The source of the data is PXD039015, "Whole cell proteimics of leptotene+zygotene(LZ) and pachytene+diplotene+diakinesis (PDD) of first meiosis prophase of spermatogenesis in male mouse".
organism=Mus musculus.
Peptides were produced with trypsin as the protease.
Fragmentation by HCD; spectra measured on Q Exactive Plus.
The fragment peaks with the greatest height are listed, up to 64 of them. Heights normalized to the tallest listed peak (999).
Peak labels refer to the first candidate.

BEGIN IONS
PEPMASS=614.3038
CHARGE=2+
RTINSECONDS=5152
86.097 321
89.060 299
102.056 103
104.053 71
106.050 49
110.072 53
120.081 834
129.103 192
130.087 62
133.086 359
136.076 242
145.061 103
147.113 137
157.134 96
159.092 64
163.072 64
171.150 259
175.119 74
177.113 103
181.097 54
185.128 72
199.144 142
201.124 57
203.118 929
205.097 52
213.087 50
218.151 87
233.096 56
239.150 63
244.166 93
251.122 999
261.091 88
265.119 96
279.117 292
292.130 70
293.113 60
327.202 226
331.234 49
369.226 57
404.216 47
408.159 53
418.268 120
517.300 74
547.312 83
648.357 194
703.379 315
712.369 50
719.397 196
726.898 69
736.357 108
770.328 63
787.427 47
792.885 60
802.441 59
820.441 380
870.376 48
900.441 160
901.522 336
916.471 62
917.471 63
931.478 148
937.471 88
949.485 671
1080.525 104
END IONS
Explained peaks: 147.113: y1+ +K; 218.151: y2+ +A; 820.441: y7+; 949.485: y8+ +Q[+0.9840]; 1080.525: y9+ +M; 279.117: b2+ +FM; 408.159: b3+ +Q[+0.9840]; 129.103: y1-H2O+; 130.087: y1-NH3+; 201.124: y2-NH3+; 931.478: y8-H2O+; 251.122: a2+; 86.097: immonium L/I; 104.053: immonium M; 120.081: immonium F
Suggested sequence: FMQ[+0.9840]LARDM[+15.9949]AK (90%)
Modified residues: deamidation on Q3 and oxidation on M8
Monoisotopic mass: 1226.5788 Da
Error: +11.6 ppm
Share of listed intensity explained: 41%
Bonds covered: 5 of 9
Protein match: General transcription factor IIIC, polypeptide 3 (Gtf3c3, Q3TMP1)
Location: 285-294
Organism: Mus musculus
Precursor neutral mass: 1226.593 Da
Stretches of unproven order: L4-M8